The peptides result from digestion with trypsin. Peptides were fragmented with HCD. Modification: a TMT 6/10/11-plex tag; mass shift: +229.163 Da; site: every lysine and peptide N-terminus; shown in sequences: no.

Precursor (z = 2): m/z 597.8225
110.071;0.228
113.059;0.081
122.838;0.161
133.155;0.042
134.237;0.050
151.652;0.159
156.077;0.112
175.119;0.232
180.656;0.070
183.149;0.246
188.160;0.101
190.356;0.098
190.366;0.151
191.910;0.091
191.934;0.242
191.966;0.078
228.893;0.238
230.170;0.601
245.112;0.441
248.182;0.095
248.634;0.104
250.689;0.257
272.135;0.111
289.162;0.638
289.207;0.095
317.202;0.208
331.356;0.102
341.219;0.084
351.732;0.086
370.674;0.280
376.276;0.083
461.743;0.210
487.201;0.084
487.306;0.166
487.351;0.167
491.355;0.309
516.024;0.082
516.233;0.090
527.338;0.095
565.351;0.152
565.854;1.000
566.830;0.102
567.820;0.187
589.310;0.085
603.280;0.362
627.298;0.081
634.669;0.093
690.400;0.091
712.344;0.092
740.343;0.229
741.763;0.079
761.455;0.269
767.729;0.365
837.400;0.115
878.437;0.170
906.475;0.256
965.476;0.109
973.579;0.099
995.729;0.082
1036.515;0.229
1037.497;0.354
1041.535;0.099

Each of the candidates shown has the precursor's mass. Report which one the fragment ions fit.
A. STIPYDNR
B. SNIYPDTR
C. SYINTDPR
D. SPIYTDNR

SPIYTDNR, labeled D.

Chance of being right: 98%
Peak labels:
y1 175.119
intact tag 230.170
y2-NH3 272.135
y2 289.162
a1 289.207
b1 317.202
b3 527.338
p-NH3²⁺ 589.310
b4 690.400
y7 878.437
b6 906.475